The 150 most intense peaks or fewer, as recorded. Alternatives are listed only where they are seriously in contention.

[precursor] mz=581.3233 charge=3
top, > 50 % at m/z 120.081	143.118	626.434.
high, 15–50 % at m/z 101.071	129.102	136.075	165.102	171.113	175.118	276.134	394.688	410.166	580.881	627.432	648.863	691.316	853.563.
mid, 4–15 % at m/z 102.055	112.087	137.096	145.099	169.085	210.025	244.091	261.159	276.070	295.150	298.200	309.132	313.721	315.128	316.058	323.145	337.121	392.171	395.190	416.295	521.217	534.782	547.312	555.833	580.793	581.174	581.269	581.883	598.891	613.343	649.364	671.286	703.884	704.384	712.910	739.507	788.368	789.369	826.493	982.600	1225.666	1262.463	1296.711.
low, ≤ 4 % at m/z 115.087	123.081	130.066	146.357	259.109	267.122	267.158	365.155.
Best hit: AVFQAN[+0.9840]QENLPILKR (0.95)
Modifications: deamidation on N6
Molecular formula: C78H128N22O23
Calculated monoisotopic mass: 1740.9523 Da
Cleavages seen: 10 of 14
Protein: Sodium/potassium-transporting ATPase subunit alpha-1 (ATP1A1, P05023)
Protein positions: 431-445
Precursor neutral mass: 1740.948 Da
Order not shown by the fragments: A1-V2, F3-Q4, P11-I12, L13-K14
Marked peaks: 101.071 -> Q immonium | 102.055 -> E immonium | 112.087 -> R-NH3 immonium | 120.081 -> F immonium | 143.118 -> a2 | 171.113 -> b2 | 175.118 -> y1 | 244.091 -> int N[+0.9840]Q | 276.134 -> int FQ | 313.721 -> y5^2+ | 315.128 -> int QAN[+0.9840] | 416.295 -> y3 | 547.312 -> y9-NH3^2+ | 555.833 -> y9^2+ | 613.343 -> y10^2+ | 626.434 -> y5 | 627.432 -> y5 M+1 | 648.863 -> y11^2+ | 649.364 -> y11^2+ M+1 | 703.884 -> y12-H2O^2+ | 704.384 -> y12-H2O^2+ M+1 | 739.507 -> y6 | 853.563 -> y7 | 982.600 -> y8 | 1225.666 -> y10 | 1296.711 -> y11

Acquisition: The origin of the sample is Homo sapiens. Experimental condition: material: ejaculated spermatozoa. Enzyme used for proteolysis: trypsin. Tandem mass spectra were obtained by HCD.